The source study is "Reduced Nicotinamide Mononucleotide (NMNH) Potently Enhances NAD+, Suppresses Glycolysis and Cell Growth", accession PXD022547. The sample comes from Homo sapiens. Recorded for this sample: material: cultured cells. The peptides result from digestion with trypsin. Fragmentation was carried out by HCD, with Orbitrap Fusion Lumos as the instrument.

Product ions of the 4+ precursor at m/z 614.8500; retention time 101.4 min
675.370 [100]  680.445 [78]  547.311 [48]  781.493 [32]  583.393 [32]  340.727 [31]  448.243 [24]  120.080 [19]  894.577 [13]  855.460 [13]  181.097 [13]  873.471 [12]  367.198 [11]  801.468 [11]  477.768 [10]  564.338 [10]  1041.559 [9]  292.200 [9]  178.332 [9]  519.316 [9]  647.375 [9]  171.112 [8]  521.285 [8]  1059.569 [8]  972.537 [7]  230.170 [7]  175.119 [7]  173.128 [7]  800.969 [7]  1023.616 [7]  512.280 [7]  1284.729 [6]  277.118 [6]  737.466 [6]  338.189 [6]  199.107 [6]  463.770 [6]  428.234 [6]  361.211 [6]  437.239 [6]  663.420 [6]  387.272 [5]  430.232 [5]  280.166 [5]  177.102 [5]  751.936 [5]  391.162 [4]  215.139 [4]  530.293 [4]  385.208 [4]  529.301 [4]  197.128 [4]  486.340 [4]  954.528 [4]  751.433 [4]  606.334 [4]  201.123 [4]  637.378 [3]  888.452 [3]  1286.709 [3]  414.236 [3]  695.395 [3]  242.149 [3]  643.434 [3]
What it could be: {"[TMT6plex]-MSVQPTVSLGGFEITPPVVLR": "near certain"}
Formula: C109[13C]4H187N26[15N]O31S
Monoisotopic mass: 2455.3712 Da
Bonds covered: 17 of 20
Protein: Nucleophosmin (NPM1, P06748)
Location: 81-101
Taxon: Homo sapiens
Precursor neutral mass: 2455.371 Da
Order taken from the database: P5-T6, V19-L20
Fragment assignments: 175.119 y1 +R, 387.272 y3 +VL, 486.340 y4 +V, 583.393 y5 +P, 292.200 y5^2, 680.445 y6 +P, 340.727 y6^2, 781.493 y7 +T, 894.577 y8 +I, 1023.616 y9 +E, 1284.729 y12 +GGF, 361.211 b1 +[TMT6plex]-M, 448.243 b2 +S, 547.311 b3 +V, 675.370 b4 +Q, 873.471 b6 +PT, 972.537 b7 +V, 1059.569 b8 +S, 1286.709 b11 +LGG, 663.420 y6-NH3, 430.232 b2-H2O, 529.301 b3-H2O, 855.460 b6-H2O, 954.528 b7-H2O, 1041.559 b8-H2O, 519.316 a3, 647.375 a4, 171.112 int(LG), 173.128 int(TV-CO), 181.097 int(PT-H2O), 197.128 int(PV), 199.107 int(PT), 201.123 int(TV), 215.139 int(IT), 277.118 int(FE), 385.208 int(PTVS), 391.162 int(GGFE), 120.080 immonium F, 230.170 whole tag